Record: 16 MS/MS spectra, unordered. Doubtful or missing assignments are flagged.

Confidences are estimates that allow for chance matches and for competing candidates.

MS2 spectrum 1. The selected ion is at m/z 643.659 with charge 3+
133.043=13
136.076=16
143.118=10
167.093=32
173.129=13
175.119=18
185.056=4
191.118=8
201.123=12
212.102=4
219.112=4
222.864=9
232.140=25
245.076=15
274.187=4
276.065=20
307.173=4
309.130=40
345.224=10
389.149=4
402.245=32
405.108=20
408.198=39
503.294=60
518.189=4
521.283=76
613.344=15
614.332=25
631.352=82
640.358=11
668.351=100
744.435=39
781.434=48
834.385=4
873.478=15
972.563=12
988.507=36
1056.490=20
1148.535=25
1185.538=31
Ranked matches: {"[+57.0215]-HNVLFIC[+57.0215]DEIQTGIGR": "uncertain", "H[+57.0215]NVLFIC[+57.0215]DEIQTGIGR": "outside chance"}
Localization is not certain.
Fragment assignments for the first candidate: y1 = 175.119, y2 = 232.140, y3 = 345.224, y4 = 402.245, y5 = 503.294, y6 = 631.352, y7 = 744.435, y8 = 873.478, y9 = 988.507, y10 = 1148.535, b2 = 309.130, b3 = 408.198, b4 = 521.283, b5 = 668.351, b6 = 781.434, b8 = 1056.490, b9 = 1185.538, y6-H2O = 613.344, y6-H2O++ = 307.173, a1 = 167.093, a5 = 640.358, DE internal = 245.076, C[+57.0215]D internal = 276.065, IC[+57.0215]D internal = 389.149, C[+57.0215]DE internal = 405.108, IC[+57.0215]DE internal = 518.189, immonium C(cam) = 133.043

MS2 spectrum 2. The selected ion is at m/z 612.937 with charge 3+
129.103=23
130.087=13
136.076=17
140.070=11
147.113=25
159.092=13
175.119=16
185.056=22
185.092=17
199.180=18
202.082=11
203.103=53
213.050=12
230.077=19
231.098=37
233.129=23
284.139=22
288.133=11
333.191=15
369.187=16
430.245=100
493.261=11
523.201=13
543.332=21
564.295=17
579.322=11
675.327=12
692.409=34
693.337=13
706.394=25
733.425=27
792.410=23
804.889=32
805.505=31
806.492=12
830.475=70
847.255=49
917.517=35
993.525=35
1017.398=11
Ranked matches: {"DNPYGFDVVVEATGSTK + a calcium ion in place of two protons (+37.947 Da) (site open)": "uncertain"}
Fragment assignments: y1 = 147.113, y5 = 493.261, y6 = 564.295, y7 = 693.337, y8 = 792.410, b2 = 230.077, b7 = 847.255, y1-H2O = 129.103, y1-NH3 = 130.087, y3-H2O++ = 159.092, y7-H2O = 675.327, b2-NH3 = 213.050, a2 = 202.082, immonium Y = 136.076

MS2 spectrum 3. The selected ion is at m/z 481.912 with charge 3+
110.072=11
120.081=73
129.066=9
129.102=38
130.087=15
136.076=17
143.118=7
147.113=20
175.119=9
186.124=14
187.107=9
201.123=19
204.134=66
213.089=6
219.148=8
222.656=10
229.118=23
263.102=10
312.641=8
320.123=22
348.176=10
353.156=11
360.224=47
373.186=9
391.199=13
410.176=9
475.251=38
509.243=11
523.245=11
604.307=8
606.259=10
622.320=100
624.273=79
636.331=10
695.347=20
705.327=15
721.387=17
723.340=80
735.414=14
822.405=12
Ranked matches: {"TGGHGVDVVFDGVGK": "secure"}
Modified residues: none
Share of listed intensity explained: 81%
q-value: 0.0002
Fragment assignments: y1 = 147.113, y2 = 204.134, y4 = 360.224, y5 = 475.251, y6 = 622.320, y7 = 721.387, b4 = 353.156, b5 = 410.176, b6 = 509.243, b7 = 624.273, b7++ = 312.641, b8 = 723.340, b9 = 822.405, y1-H2O = 129.102, y1-NH3 = 130.087, y2-H2O = 186.124, y2-NH3 = 187.107, y6-H2O = 604.307, b7-H2O = 606.259, b8-H2O = 705.327, a8 = 695.347, FD internal = 263.102, FDG internal = 320.123, immonium H = 110.072, immonium F = 120.081

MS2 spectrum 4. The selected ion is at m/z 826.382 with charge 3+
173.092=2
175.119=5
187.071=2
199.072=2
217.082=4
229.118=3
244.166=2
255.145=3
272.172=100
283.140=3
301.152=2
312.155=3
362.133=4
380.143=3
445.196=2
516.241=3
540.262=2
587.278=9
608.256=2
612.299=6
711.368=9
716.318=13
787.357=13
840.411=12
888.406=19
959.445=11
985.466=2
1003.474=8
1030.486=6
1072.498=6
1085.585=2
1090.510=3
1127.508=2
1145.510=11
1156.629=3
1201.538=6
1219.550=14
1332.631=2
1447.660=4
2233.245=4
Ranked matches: {"N[+0.9840]GKPDVVEYSEIDAATAEAEDPR": "secure"}
Modified residues: deamidation on N1
Share of listed intensity explained: 94%
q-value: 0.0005
Fragment assignments: y1 = 175.119, y2 = 272.172, y4 = 516.241, y5 = 587.278, y6 = 716.318, y7 = 787.357, y8 = 888.406, y9 = 959.445, y10 = 1030.486, y11 = 1145.510, b3 = 301.152, b6 = 612.299, b7 = 711.368, b8 = 840.411, b9 = 1003.474, b10 = 1090.510, b11 = 1219.550, b12 = 1332.631, b13 = 1447.660, y2-NH3 = 255.145, b3-H2O = 283.140, b9-H2O = 985.466, b10-H2O = 1072.498, b11-H2O = 1201.538, AT internal = 173.092, DA internal = 187.071, SE-H2O internal = 199.072, SE internal = 217.082, VE internal = 229.118, PDV internal = 312.155, EYS-H2O internal = 362.133, EYS internal = 380.143, SEID internal = 445.196

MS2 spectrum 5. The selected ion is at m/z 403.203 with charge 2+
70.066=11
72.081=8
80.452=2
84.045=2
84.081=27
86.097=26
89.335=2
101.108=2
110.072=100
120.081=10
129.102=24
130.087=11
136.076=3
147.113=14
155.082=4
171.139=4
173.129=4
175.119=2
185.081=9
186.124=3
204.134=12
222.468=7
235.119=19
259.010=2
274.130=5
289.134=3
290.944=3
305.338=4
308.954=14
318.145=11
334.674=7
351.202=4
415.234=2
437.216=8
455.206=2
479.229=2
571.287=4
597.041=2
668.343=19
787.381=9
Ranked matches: {"HPGYFGK": "secure"}
Modified residues: none
Share of listed intensity explained: 72%
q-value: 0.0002
Fragment assignments: y1 = 147.113, y2 = 204.134, y3 = 351.202, y5 = 571.287, y6 = 668.343, y6++ = 334.674, b2 = 235.119, b4 = 455.206, y1-H2O = 129.102, y1-NH3 = 130.087, y2-H2O = 186.124, b3-H2O = 274.130, PG internal = 155.082, PGY internal = 318.145, immonium P = 70.066, immonium K-NH3 = 84.081, immonium K = 101.108, immonium H = 110.072, immonium F = 120.081, immonium Y = 136.076

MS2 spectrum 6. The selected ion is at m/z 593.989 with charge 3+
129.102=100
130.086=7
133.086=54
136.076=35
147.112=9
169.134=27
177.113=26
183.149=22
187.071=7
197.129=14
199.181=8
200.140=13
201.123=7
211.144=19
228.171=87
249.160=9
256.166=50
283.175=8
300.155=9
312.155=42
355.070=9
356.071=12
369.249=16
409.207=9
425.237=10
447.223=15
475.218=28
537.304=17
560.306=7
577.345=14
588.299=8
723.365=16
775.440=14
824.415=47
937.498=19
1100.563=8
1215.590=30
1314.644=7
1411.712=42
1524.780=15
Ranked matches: {"[+57.0215]-VVLPVDYITADKFDK": "favoured"}
Fragment assignments: y1 = 147.112, y3 = 409.207, y4 = 537.304, y6 = 723.365, y7 = 824.415, y8 = 937.498, y9 = 1100.563, y10 = 1215.590, y12 = 1411.712, b2 = 256.166, b3 = 369.249, y1-NH3 = 130.086, a1 = 129.102, a2 = 228.171, PV-CO internal = 169.134, LP-CO internal = 183.149, AD internal = 187.071, PV internal = 197.129, LP internal = 211.144, PVD internal = 312.155, LPVD internal = 425.237, PVDY internal = 475.218, PVDYI internal = 588.299, immonium Y = 136.076

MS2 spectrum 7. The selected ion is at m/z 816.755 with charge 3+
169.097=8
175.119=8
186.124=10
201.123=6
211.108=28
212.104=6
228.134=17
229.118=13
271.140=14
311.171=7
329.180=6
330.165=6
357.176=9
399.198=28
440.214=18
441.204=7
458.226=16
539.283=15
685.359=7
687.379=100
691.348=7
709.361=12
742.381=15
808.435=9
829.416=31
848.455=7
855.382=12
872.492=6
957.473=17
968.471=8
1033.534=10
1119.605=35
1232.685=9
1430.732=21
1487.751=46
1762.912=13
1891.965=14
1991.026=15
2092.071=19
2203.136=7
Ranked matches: {"LNSGHSIPAVGLGTWQSGPNEVAR at M+1": "probable"}
Modified residues: none
Share of listed intensity explained: 29%
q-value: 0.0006
Fragment assignments: y1 = 175.119, y6 = 685.359, y7 = 742.381, y8 = 829.416, y9 = 957.473, b2 = 228.134, b7 = 709.361, b11 = 1033.534, b18 = 1762.912, b2-NH3 = 211.108, b7-H2O = 691.348, GLGT internal = 329.180, PNEV internal = 440.214

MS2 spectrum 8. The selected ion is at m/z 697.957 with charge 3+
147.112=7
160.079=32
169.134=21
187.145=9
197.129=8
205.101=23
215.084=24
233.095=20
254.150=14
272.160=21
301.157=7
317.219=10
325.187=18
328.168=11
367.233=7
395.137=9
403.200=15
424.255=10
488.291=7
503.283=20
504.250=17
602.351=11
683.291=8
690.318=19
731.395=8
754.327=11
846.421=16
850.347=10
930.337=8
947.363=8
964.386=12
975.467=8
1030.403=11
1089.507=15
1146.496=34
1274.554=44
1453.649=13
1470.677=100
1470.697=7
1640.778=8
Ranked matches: {"VDC[+57.0215]AYC[+57.0215]YANEDEVGEGLK": "probable"}
Modified residues: carbamidomethylation on C3 and carbamidomethylation on C6
Share of listed intensity explained: 15%
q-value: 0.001
Fragment assignments: y1 = 147.112, y3 = 317.219, y5 = 503.283, y6 = 602.351, y7 = 731.395, y8 = 846.421, y9 = 975.467, y10 = 1089.507

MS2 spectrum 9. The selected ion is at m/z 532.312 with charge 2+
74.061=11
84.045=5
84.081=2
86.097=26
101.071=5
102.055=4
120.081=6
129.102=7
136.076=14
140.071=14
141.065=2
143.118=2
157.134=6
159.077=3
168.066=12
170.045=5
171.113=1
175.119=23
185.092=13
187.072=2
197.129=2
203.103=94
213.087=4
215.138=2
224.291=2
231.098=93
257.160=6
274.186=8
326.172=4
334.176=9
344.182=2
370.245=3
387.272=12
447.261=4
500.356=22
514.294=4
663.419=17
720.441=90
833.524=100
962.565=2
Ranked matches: {"TELGYLLVR": "secure"}
Modified residues: none
Share of listed intensity explained: 87%
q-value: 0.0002
Fragment assignments: y1 = 175.119, y2 = 274.186, y3 = 387.272, y4 = 500.356, y5 = 663.419, y6 = 720.441, y7 = 833.524, y8 = 962.565, b2 = 231.098, b3 = 344.182, y2-NH3 = 257.160, y3-NH3 = 370.245, b2-H2O = 213.087, b3-H2O = 326.172, a1 = 74.061, a2 = 203.103, LG-CO internal = 143.118, LG internal = 171.113, LGY internal = 334.176, LGYL internal = 447.261, immonium E-H2O = 84.045, immonium L/I = 86.097, immonium E = 102.055, immonium Y = 136.076

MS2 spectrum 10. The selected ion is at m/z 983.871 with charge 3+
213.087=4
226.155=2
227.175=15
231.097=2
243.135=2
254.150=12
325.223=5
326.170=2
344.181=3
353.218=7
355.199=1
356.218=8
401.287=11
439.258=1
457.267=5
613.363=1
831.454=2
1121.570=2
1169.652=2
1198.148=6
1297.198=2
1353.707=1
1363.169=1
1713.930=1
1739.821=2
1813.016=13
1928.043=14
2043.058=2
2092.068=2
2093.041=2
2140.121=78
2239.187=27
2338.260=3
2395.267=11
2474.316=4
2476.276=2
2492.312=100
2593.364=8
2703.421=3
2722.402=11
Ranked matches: {"LIETPGVVPDDVFLQVLSPC[+57.0215]RPDLIR at M+1": "secure"}
Modified residues: carbamidomethylation on C20
Share of listed intensity explained: 94%
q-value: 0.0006
Fragment assignments: y3 = 401.287, y5 = 613.363, y14 = 1713.930, y15 = 1813.016, y16 = 1928.043, y17 = 2043.058, y18 = 2140.121, y19 = 2239.187, y20 = 2338.260, y20++ = 1169.652, y21 = 2395.267, y21++ = 1198.148, y22 = 2492.312, y23 = 2593.364, y23++ = 1297.198, y24 = 2722.402, b2 = 227.175, b3 = 356.218, b4 = 457.267, y22-H2O = 2474.316, b4-H2O = 439.258, PD internal = 213.087, ET internal = 231.097, IE internal = 243.135, PGV internal = 254.150, PDL internal = 326.170, IET internal = 344.181, PGVV internal = 353.218, TPGV internal = 355.199

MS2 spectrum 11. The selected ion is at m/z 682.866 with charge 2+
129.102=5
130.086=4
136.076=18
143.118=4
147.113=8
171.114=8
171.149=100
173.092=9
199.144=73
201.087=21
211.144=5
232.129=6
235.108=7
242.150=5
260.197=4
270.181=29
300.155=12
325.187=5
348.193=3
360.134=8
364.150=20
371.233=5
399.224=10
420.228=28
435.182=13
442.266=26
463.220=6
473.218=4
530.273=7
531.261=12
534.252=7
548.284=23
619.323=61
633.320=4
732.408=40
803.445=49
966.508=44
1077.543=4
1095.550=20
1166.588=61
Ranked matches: {"VVAEYAIAQC[+57.0215]LK": "secure"}
Modified residues: carbamidomethylation on C10
Share of listed intensity explained: 91%
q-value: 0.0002
Fragment assignments: y1 = 147.113, y2 = 260.197, y3 = 420.228, y4 = 548.284, y5 = 619.323, y6 = 732.408, y7 = 803.445, y8 = 966.508, y9 = 1095.550, y10 = 1166.588, b2 = 199.144, b3 = 270.181, b4 = 399.224, b6 = 633.320, y1-H2O = 129.102, y1-NH3 = 130.086, y4-H2O = 530.273, y4-NH3 = 531.261, y9-H2O = 1077.543, a2 = 171.149, VA-CO internal = 143.118, VA internal = 171.114, AE-CO internal = 173.092, AE internal = 201.087, YA internal = 235.108, VAE internal = 300.155, YAI internal = 348.193, AQC[+57.0215] internal = 360.134, AEY internal = 364.150, VAEY internal = 463.220, IAQC[+57.0215] internal = 473.218, immonium Y = 136.076

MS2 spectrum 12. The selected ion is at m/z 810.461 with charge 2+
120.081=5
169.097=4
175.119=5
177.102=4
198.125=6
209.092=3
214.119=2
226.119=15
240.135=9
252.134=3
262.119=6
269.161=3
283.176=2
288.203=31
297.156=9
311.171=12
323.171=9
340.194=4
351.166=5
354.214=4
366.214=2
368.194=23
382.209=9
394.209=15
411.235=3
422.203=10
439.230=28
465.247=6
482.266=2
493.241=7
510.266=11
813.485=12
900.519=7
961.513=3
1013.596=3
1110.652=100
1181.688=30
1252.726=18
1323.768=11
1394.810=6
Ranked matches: {"[+57.0215]-APAAAAPLSPSLIDLR": "uncertain"}
Fragment assignments: y1 = 175.119, y2 = 288.203, y7 = 813.485, y8 = 900.519, y9 = 1013.596, y10 = 1110.652, y11 = 1181.688, y12 = 1252.726, y13 = 1323.768, y14 = 1394.810, b2 = 226.119, b3 = 297.156, b4 = 368.194, b5 = 439.230, b6 = 510.266, a2 = 198.125, a3 = 269.161, a5 = 411.235, PA internal = 169.097, AAA internal = 214.119, PAA internal = 240.135, PAAA internal = 311.171, PAAAA internal = 382.209

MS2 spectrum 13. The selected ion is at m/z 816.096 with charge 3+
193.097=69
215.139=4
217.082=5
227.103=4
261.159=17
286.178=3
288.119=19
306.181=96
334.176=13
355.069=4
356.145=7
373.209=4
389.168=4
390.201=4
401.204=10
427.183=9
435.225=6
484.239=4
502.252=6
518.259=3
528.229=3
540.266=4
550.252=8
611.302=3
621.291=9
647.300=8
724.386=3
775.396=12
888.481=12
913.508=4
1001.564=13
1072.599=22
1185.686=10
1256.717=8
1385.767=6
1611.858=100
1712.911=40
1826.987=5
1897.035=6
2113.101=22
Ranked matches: {"[+57.0215]-YITDAITPEEAIALLKEQEGGK": "favoured"}
Fragment assignments: y3 = 261.159, y4 = 390.201, y5 = 518.259, y6 = 647.300, y7 = 775.396, y8 = 888.481, y9 = 1001.564, y10 = 1072.599, y11 = 1185.686, y12 = 1256.717, y13 = 1385.767, y15 = 1611.858, y16 = 1712.911, y17++ = 913.508, y18 = 1897.035, y20 = 2113.101, b2 = 334.176, b3 = 435.225, b4 = 550.252, b5 = 621.291, a1 = 193.097, a2 = 306.181, IT internal = 215.139, TD internal = 217.082, PE internal = 227.103, AIT internal = 286.178, TDA internal = 288.119, PEE internal = 356.145, ITDA internal = 401.204, PEEA internal = 427.183, PEEAI internal = 540.266, PEEAIA internal = 611.302

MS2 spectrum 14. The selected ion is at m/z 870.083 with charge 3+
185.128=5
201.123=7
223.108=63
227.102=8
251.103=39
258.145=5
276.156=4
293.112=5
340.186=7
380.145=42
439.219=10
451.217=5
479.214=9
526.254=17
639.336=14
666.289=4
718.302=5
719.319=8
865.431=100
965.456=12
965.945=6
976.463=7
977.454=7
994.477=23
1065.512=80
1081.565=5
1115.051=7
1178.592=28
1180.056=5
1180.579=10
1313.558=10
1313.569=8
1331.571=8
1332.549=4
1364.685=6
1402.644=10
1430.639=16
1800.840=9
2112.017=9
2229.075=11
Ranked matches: {"SYEVSLENQTASVIAEPELSYEK with a sodium ion in place of a proton (+21.982 Da) (unlocalised)": "probable"}
Fragment assignments: y2 = 276.156, y3 = 439.219, y4 = 526.254, y5 = 639.336, y7 = 865.431, y8 = 994.477, y9 = 1065.512, y10 = 1178.592, y12 = 1364.685, y17++ = 965.456, y20 = 2229.075, y20++ = 1115.051, b2 = 251.103, b3 = 380.145, b4 = 479.214, b12 = 1331.571, b13 = 1430.639, y2-H2O = 258.145, y8-H2O = 976.463, y8-NH3 = 977.454, y19-H2O = 2112.017, b12-H2O = 1313.558, a2 = 223.108, a4 = 451.217, a13 = 1402.644, IA internal = 185.128, SL internal = 201.123, EP internal = 227.102, YE internal = 293.112, PEL internal = 340.186

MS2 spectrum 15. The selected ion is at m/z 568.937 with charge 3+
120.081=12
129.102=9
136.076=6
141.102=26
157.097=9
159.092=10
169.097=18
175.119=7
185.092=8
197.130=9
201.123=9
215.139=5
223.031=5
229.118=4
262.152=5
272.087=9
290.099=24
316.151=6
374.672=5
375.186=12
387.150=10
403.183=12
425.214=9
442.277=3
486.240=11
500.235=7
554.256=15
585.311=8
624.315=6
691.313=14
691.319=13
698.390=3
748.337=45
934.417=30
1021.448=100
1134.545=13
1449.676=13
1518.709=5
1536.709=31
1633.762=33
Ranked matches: {"APSSDIISWGHEYSR": "secure"}
Modified residues: none
Share of listed intensity explained: 82%
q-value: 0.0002
Fragment assignments: y1 = 175.119, y2 = 262.152, y3 = 425.214, y4 = 554.256, y5 = 691.313, y6 = 748.337, y6++ = 374.672, y7 = 934.417, y8 = 1021.448, y10++ = 624.315, y12 = 1449.676, y13 = 1536.709, y14 = 1633.762, b2 = 169.097, y13-H2O = 1518.709, a2 = 141.102, PS-CO internal = 157.097, PS internal = 185.092, IS internal = 201.123, DI internal = 229.118, SSD-H2O internal = 272.087, SSD internal = 290.099, SDI internal = 316.151, PSSD internal = 387.150, SSDI internal = 403.183, PSSDI internal = 500.235, immonium Y = 136.076, immonium W = 159.092

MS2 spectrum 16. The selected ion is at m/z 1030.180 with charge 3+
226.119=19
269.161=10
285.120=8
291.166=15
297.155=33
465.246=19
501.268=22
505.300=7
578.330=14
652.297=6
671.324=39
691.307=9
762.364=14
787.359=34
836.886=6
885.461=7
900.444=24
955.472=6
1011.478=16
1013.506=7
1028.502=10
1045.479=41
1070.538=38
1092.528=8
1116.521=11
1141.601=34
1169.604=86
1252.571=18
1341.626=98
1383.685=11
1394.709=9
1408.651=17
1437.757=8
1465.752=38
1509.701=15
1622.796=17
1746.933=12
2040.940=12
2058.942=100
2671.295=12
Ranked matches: {"RGVPGAEFAQGVPGAAPAIPGAAPADGDENLSK at M+1": "probable"}
Modified residues: none
Share of listed intensity explained: 55%
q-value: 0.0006
Fragment assignments: y7 = 762.364, y10 = 1045.479, y11 = 1116.521, y14 = 1341.626, y14++ = 671.324, y17 = 1622.796, b9 = 885.461, b10 = 1013.506, b11 = 1070.538, b12 = 1169.604, b15 = 1394.709, b16 = 1465.752, b19 = 1746.933, a16 = 1437.757, PGA internal = 226.119, PGAA internal = 297.155, PGAAPA internal = 465.246

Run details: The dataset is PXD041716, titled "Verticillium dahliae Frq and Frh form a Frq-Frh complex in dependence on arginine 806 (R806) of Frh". The sample under study is from Verticillium dahliae JR2. Digestion of the proteins employed trypsin. The instrument used was Q Exactive HF. Fragment m/z values are singly charged equivalents where a charge could be assigned, and as recorded otherwise.